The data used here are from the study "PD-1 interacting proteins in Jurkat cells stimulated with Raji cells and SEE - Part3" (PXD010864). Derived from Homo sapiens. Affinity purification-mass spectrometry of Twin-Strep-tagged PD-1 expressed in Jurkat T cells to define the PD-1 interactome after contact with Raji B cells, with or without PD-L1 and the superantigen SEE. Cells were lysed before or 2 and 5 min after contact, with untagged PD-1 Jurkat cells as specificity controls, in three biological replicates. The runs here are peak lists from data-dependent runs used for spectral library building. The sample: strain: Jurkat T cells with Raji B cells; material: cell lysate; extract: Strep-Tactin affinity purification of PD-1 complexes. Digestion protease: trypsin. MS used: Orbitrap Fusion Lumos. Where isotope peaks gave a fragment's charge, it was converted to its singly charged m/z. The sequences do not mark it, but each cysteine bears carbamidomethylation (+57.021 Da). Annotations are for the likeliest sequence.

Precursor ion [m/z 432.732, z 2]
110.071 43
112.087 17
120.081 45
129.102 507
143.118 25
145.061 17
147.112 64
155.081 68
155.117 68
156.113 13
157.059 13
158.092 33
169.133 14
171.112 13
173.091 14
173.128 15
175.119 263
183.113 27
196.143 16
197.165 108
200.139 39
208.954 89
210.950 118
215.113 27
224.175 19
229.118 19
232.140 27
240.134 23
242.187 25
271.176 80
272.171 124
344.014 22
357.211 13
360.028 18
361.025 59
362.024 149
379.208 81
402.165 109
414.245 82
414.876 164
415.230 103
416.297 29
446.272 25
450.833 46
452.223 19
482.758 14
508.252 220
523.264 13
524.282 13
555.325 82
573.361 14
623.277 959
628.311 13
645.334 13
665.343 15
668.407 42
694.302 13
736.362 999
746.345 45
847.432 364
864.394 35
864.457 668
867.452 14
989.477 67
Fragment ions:
112.087	R-NH3 immonium
120.081	F immonium
158.092	y1-NH3
175.119	y1
215.113	y2-NH3
224.175	b2-H2O
229.118	internal LD
232.140	y2
242.187	b2
357.211	b3
379.208	y3
508.252	y4
623.277	y5
736.362	y6
864.457	parent
Peptide candidates:
1. KLDEFGR (very strong, 99%)
Theoretical neutral mass: 863.4501 Da
Cleavages seen: 6 of 6
Source protein: Sarcoplasmic/endoplasmic reticulum calcium ATPase 3 (ATP2A3, Q93084)
Residues: 252-258